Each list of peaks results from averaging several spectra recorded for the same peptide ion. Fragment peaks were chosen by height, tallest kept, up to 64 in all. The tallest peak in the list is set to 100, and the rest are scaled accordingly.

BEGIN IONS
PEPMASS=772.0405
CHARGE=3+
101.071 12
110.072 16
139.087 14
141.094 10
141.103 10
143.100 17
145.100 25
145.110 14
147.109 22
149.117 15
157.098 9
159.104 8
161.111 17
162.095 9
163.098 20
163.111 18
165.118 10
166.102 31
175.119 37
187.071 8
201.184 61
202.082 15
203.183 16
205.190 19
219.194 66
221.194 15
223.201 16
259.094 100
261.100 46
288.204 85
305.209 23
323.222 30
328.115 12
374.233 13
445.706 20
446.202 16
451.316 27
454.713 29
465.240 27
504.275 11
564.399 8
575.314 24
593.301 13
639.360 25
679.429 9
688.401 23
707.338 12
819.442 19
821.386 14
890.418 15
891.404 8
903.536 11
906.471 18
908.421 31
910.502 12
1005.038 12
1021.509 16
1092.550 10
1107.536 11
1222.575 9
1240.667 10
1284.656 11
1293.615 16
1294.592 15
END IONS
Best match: [iTRAQ8plex]-C[Carbamidomethyl]QNNSIADSNSMIATDLR
Confidence: almost certain, 99%
Bond coverage: 16 of 17; Species: Escherichia coli
Peak annotations: y1 at 175.119 | y2 at 288.204 | y4 at 504.275 | y5 at 575.314 | y6 at 688.401 | y7 at 819.442 | y8 at 906.471 | y10 at 1107.536 | y11 at 1222.575 | y12 at 1293.615 | b1 at 465.240 | b2 at 593.301 | b3 at 707.338 | b4 at 821.386 | b5 at 908.421 | b6 at 1021.509 | b7 at 1092.550 | b9 at 1294.592 | b5-18 at 890.418 | b5-17 at 891.404 | NSMI internal at 446.202 | imm(Q) at 101.071 | tag ion at 305.209

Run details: Organism: Escherichia coli. The technique used to fragment the peptides was HCD.